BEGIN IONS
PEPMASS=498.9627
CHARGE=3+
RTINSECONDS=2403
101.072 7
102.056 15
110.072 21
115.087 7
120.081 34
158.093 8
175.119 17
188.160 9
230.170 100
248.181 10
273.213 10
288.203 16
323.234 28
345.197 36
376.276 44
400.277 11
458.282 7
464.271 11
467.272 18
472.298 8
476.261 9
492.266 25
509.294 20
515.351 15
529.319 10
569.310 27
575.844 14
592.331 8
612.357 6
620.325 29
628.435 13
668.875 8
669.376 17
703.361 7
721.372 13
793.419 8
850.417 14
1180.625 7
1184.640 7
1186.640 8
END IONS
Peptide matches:
1. [+229.1629]-DFQTELRK[+229.1629] - very strong, 99%
Theoretical neutral mass: 1493.8608 Da
Mass error: +3.7 ppm
Share of listed intensity explained: 60%
Protein: Ubiquitin-associated domain-containing protein 1 (Ubac1, Q8VDI7)
Measured neutral mass: 1493.866 Da
Stretches of unproven order: L6-R7
Marked peaks:
  101.072 imm Q
  102.056 imm E
  120.081 imm F
  230.170 intact tag
  323.234 y3++
  345.197 b1
  376.276 y1
  464.271 a2
  492.266 b2
  515.351 y2-NH3
  575.844 y7++
  592.331 a3
  620.325 b3
  628.435 y3-NH3
  703.361 b4-H2O
  721.372 b4
  850.417 b5

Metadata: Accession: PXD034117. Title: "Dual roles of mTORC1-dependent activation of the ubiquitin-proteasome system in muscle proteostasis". The sample material stems from Mus musculus. Conditions of this sample: material: skeletal muscle. Protease for the digest: trypsin. The measurements were made on Q Exactive HF.